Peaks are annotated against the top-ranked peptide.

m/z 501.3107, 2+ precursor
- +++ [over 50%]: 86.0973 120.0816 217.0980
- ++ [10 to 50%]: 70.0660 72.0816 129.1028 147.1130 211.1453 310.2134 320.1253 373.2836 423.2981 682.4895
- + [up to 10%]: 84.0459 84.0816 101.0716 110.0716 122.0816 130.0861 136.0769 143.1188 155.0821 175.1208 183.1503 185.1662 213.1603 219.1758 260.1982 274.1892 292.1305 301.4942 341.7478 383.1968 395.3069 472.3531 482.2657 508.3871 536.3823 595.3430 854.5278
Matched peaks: Imm-P 70.0660 | Imm-V 72.0816 | Imm-K-NH3 84.0816 | Imm-L/I 86.0973 | Imm-F 120.0816 | y1-H2O 129.1028 | y1-NH3 130.0861 | y1 147.1130 | int(PL-CO) 183.1503 | int(LV-CO) 185.1662 | int(PL) 211.1453 | int(LV) 213.1603 | y2 260.1982 | a2 292.1305 | int(PLV) 310.2134 | b2 320.1253 | y6^2+ 341.7478 | y3 373.2836 | int(PLVI) 423.2981 | y4 472.3531 | int(PLVIL) 536.3823 | y6 682.4895
Peptide call: [+57.0215]-FDPLVILK
Confidence: 0.55
Competing matches: FD[+57.0215]PLVILK (prob. 0.30)
Measured neutral mass: 1000.607 Da

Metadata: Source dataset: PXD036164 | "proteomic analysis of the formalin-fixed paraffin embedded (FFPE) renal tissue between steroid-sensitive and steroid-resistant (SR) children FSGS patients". Derived from Homo sapiens. Sample details: material: kidney biopsy, formalin-fixed paraffin-embedded; clinical group: focal segmental glomerulosclerosis (children). Proteins were cut into peptides with trypsin. Fragment spectra were generated by HCD and measured on Q Exactive HF.